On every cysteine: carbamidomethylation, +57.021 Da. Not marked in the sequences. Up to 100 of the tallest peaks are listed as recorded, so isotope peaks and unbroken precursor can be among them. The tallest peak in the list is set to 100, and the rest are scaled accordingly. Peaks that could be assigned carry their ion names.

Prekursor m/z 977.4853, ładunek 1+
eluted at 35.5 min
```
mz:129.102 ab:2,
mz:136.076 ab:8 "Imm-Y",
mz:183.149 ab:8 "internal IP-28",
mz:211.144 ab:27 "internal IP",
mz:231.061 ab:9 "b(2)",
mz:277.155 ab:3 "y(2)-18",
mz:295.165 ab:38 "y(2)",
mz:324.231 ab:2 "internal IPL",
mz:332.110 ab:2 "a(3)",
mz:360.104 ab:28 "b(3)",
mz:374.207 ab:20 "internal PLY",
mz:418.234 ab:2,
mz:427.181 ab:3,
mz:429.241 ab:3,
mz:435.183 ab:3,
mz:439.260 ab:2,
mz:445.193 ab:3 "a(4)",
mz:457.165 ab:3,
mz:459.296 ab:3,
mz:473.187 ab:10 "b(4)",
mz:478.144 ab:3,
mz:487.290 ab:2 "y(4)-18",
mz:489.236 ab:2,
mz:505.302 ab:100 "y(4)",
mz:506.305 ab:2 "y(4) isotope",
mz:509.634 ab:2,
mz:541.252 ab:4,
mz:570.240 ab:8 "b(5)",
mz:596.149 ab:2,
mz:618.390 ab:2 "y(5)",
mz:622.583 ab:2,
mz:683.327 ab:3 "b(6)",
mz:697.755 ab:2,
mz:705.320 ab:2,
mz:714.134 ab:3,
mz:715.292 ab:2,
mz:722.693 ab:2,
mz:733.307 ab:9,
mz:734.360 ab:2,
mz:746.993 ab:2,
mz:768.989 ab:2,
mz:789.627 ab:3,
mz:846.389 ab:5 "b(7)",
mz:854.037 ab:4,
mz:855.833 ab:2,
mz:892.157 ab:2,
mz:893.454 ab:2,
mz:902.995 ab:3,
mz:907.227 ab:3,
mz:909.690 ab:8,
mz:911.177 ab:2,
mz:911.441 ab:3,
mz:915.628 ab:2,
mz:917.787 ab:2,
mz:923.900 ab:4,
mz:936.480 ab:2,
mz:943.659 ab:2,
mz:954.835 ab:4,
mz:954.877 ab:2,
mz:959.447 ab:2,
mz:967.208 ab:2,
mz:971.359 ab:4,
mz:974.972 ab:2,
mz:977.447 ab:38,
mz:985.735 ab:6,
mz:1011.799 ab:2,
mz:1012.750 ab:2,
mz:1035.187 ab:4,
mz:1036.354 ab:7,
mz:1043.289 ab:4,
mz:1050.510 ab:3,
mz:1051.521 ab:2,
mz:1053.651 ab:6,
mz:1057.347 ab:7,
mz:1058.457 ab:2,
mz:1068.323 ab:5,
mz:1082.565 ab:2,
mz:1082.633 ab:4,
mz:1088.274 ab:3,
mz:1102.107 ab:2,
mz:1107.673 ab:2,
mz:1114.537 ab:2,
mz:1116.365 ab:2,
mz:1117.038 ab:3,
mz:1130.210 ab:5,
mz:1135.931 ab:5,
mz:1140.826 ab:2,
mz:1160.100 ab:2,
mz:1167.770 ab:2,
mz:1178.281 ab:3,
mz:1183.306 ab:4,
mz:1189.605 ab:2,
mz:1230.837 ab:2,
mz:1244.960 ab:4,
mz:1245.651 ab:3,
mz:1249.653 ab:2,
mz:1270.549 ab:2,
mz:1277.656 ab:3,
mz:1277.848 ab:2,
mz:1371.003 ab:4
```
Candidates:
- DDEIPLYL 0.99
PTMs: none | Precursor mass error: +2.8 ppm | Explained intensity: 51% | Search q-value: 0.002 | Order not shown by the fragments: none

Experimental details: The sample material stems from Homo sapiens. Experimental condition: strain: A375; material: melanoma cells; extract: MHC class I immunopeptides (mild acid elution); method: Orbitrap Astral, data dependent acquisition. Keep in mind that nobody digested this sample with a protease before measuring it. The peptide ions were fragmented by HCD.